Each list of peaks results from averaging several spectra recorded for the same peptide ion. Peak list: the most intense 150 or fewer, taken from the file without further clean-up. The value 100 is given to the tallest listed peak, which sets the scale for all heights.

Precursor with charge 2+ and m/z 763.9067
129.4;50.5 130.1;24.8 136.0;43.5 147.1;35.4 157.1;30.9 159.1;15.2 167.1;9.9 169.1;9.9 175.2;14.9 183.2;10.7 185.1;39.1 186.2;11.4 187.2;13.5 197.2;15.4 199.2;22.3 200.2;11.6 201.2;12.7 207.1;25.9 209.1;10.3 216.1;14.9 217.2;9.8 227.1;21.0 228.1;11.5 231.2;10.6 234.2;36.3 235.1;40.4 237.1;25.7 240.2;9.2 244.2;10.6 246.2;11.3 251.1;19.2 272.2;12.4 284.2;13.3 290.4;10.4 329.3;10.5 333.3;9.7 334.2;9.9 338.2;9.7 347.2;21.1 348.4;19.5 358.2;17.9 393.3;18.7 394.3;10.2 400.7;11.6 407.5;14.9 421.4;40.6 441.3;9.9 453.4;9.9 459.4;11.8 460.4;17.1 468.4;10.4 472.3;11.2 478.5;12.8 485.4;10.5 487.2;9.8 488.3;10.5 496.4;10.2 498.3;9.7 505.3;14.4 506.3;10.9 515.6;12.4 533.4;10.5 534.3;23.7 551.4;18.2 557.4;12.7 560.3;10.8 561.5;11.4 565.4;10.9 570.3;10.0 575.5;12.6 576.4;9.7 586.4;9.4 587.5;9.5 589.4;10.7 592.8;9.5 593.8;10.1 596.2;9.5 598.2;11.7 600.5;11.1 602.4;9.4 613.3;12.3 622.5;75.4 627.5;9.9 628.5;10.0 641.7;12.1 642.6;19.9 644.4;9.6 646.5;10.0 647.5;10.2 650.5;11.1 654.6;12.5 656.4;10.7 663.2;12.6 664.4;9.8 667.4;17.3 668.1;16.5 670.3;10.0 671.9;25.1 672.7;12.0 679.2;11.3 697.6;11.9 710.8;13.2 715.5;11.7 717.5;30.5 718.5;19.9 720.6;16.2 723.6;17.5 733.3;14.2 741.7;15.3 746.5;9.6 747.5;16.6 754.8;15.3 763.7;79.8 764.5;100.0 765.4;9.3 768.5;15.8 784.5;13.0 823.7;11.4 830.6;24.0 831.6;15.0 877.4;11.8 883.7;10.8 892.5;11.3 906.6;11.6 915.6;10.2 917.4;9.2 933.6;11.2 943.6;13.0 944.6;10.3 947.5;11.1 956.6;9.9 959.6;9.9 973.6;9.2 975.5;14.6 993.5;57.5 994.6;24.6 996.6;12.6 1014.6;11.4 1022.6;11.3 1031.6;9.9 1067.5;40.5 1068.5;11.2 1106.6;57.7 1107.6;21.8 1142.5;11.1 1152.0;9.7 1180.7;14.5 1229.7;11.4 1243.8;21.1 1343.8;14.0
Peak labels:
  147.1 y1
  234.2 y2
  347.2 y3
  460.4 y4
  575.5 y5
  906.6 y8
  993.5 y9
  1106.6 y10
  622.5 y11^2
  671.9 y12^2
  185.1 b2
  284.2 b3
  421.4 b4
  534.3 b5
  1067.5 b10
  1180.7 b11
  130.1 y1-NH3
  216.1 y2-H2O
  329.3 y3-H2O
  975.5 y9-H2O
  167.1 b2-H2O
  157.1 a2
  393.3 a4
  994.6 y9 13C
  1068.5 b10 13C
  1107.6 y10 13C
Interpretation: AIVHLSSDEDLLSK, near certain, 99%
Modifications: none
Bonds covered: 10 of 13
Stretches of unproven order: A1-I2, S7-E9

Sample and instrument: The sample was prepared from Zea mays. Fragmentation: HCD. Fragment masses are of low resolution, good to about 0.5 m/z.